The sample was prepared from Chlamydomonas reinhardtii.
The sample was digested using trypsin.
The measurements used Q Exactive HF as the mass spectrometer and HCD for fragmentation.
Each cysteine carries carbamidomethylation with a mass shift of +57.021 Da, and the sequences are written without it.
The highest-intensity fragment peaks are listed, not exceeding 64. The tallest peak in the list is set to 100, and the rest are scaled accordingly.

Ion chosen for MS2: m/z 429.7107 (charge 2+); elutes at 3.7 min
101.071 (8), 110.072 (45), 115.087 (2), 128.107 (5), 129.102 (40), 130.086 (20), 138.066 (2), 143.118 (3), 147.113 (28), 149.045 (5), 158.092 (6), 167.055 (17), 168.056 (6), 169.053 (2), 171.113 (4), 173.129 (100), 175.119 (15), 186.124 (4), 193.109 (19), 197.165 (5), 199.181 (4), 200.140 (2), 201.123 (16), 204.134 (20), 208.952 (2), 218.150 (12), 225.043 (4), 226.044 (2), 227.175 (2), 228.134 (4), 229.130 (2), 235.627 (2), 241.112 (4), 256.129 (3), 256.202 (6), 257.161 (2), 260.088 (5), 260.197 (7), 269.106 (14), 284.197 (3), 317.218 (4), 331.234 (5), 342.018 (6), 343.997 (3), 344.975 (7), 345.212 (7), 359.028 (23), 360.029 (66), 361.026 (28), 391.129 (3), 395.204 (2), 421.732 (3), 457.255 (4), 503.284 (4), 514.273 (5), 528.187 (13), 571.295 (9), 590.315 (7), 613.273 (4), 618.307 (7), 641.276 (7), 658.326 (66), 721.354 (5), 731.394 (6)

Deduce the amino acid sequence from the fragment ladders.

At charge 2+, a precursor m/z of 429.7107 gives a neutral mass of 857.407 Da.

Here is the y series, read from the C-terminus and starting from water plus a proton (19.018):
y1 147.113: +128.095 = K
y2 218.150: +71.037 = A
y3 331.234: +113.084 = L/I
y5 503.284: +172.050 = a gap that fits D + G (order open)
y6 590.315: +87.031 = S
y7 721.354: +131.039 = M
Going from the last y ion to the whole peptide (MH+): 137.06 = H

For the b series, read from the N-terminus and start from a proton (1.007):
b2 269.106: +268.099 = a gap that fits H + M (order open)
b? 528.187: +259.081 = a gap that fits C(+57.02) + V, or M + Q (order open)
b? 641.276: +113.089 = L/I
Delta (MH+ - H2O - last b): 199.13 = a gap that fits A + K (order open)

Putting the steps together: HMS[gap 172.050]LAK. This is not a full sequence. L stands for leucine or isoleucine, which have the same mass.

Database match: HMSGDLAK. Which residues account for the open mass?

172.050: GD, 172.048 by calculation
The peptide's calculated mass is 857.407 Da.

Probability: 0.99
Ions assigned: 110.072 -> imm H, 129.102 -> y1-H2O, 130.086 -> y1-NH3, 147.113 -> y1, 200.140 -> y2-H2O, 201.123 -> y2-NH3, 218.150 -> y2, 241.112 -> a2, 260.088 -> internal SGD, 269.106 -> b2, 331.234 -> y3, 391.129 -> internal MSGD, 503.284 -> y5, 528.187 -> b5, 590.315 -> y6, 613.273 -> a6, 641.276 -> b6, 721.354 -> y7
Probably co-isolated: TVSGGPNAR (2+, m/z 429.72): 175.119 -> y1, 457.255 -> y4, 514.273 -> y5, 571.295 -> y6, 658.326 -> y7